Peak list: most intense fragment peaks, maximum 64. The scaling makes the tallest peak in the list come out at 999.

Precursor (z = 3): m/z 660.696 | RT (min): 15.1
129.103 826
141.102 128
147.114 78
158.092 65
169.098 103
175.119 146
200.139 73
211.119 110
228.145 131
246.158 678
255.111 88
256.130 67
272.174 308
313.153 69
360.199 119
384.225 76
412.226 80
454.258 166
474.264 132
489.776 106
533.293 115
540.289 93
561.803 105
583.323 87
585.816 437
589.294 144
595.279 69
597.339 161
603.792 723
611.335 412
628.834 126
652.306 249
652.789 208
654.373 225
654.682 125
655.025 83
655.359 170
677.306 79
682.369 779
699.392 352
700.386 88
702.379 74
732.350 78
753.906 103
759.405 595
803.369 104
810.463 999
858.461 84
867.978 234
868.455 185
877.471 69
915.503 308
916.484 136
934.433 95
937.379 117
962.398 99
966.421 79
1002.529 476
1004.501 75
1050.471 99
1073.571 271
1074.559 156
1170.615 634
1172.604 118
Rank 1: ARPSGAAAKPASGVGIDLDAR (0.99)
Modifications: none; Elemental formula: C83H142N28O28; Monoisotopic mass: 1979.0548 Da; Share of listed intensity explained: 63%; Bonds covered: 16 of 20; Neutral mass: 1979.066 Da; Cleavage: one end was not made by the enzyme
Annotation: 141.102: internal PA-CO, 158.092: y1-NH3+, 169.098: internal PA, 175.119: y1+, 200.139: internal AK, 211.119: b2-NH3+, 228.145: b2+, 246.158: y2+, 256.130: internal PAS, 313.153: internal PSGA, 384.225: internal KPAS, 412.226: b4+, 454.258: b10++, 474.264: y4+, 489.776: b11++, 533.293: b12++, 540.289: b6+, 561.803: b13++, 585.816: y12++, 589.294: y5+, 611.335: b7+, 654.373: a8+, 654.682: p-H2O+++, 655.025: p-NH3+++, 655.359: p-NH3+++ iso1, 682.369: b8+, 702.379: y6+, 753.906: b17++, 759.405: y7+, 810.463: b9+, 858.461: y8+, 868.455: y19-NH3++, 915.503: y9+, 1002.529: y10+, 1073.571: y11+, 1170.615: y12+

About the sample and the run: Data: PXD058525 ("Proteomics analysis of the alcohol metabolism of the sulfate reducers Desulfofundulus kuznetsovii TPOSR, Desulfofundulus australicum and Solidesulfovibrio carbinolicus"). Sample details: material: cells; genotype: wild type; treatment: electron donor: ethanol; dose: 20 mM; medium: sulfate basal medium with cobalt and vitamin B12; time: mid-exponential phase. Protease used: trypsin. Recorded with HCD fragmentation (instrument: Orbitrap Exploris 480).